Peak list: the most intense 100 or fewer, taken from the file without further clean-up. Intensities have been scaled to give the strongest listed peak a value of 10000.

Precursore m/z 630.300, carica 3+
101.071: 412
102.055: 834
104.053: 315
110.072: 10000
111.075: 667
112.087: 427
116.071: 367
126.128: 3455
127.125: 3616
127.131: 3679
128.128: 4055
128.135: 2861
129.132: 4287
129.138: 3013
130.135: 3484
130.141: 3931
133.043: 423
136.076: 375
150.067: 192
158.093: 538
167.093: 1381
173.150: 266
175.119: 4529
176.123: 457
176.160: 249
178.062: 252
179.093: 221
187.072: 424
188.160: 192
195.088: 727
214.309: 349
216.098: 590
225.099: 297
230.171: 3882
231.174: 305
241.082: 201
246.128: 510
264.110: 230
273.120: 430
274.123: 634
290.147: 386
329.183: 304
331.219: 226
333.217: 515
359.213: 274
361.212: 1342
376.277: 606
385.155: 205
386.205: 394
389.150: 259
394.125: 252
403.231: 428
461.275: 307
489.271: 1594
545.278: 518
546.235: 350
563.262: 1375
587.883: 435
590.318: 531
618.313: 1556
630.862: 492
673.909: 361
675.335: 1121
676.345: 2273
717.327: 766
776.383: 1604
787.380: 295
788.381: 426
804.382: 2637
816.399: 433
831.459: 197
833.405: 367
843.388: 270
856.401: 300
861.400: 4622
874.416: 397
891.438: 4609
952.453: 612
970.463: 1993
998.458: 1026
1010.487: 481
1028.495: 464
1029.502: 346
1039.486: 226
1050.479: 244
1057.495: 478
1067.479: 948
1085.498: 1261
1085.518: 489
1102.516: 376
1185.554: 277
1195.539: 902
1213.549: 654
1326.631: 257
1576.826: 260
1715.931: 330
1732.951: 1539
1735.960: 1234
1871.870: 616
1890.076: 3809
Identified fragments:
y1	175.12
y2	290.15
y3	403.23
y4	563.26
y5	676.35
y7	891.44
y8	1028.50
y9	1085.52
b1	361.21
b2	489.27
b3	618.31
b4	675.34
b5	804.38
b6	861.40
b7	998.46
b8	1085.50
b9	1213.55
b10	1326.63
y1-NH3	158.09
y2-NH3	273.12
y3-NH3	386.21
y4-NH3	546.24
y6-NH3	787.38
y7-NH3	874.42
y8-H2O	1010.49
b6-H2O	843.39
b8-H2O	1067.48
b9-H2O	1195.54
a1	333.22
a2	461.28
a3	590.32
a5	776.38
a6	833.41
a7	970.46
a8	1057.50
a9	1185.55
int GH-CO	167.09
int EG	187.07
int GH	195.09
int SQ	216.10
int HS	225.10
int LC[Carbamidomethyl]-CO	246.13
int LC[Carbamidomethyl]	274.12
int SQL	329.18
int C[Carbamidomethyl]LD	389.15
Q immonium	101.07
E immonium	102.06
M immonium	104.05
H immonium	110.07
R-NH3 immonium	112.09
C(cam) immonium	133.04
cleaved tag	230.17
reporter ion	126.13
reporter ion	127.13
reporter ion	127.13
reporter ion	128.13
reporter ion	128.14
reporter ion	129.13
reporter ion	129.14
reporter ion	130.14
reporter ion	130.14
H immonium isotope	111.08
y1 isotope	176.12
cleaved tag isotope	231.17
y8 isotope	1029.50
Likeliest peptide: [TMT6plex]-MQEGEGHSQLC[Carbamidomethyl]LDR
Probability correct: 0.99
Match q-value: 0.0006
Organism: Homo sapiens

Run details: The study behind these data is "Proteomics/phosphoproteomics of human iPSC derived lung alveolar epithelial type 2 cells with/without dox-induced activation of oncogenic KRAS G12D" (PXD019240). The sample is from Homo sapiens. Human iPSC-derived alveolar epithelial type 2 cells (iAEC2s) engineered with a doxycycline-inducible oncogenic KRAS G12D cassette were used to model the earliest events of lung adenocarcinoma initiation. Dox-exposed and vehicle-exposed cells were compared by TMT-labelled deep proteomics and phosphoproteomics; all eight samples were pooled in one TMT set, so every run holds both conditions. Experimental condition: strain: iPSC line with NKX2-1 GFP and SFTPC tdTomato reporters; material: iPSC-derived alveolar epithelial type 2 cells; genotype: doxycycline-inducible KRAS G12D in AAVS1; extract: whole proteome; tmt mix: doxycycline vs vehicle. Protease for the digest: trypsin. The mass spectrometer was Q Exactive HF-X. Where isotope peaks gave a fragment's charge, it was converted to its singly charged m/z.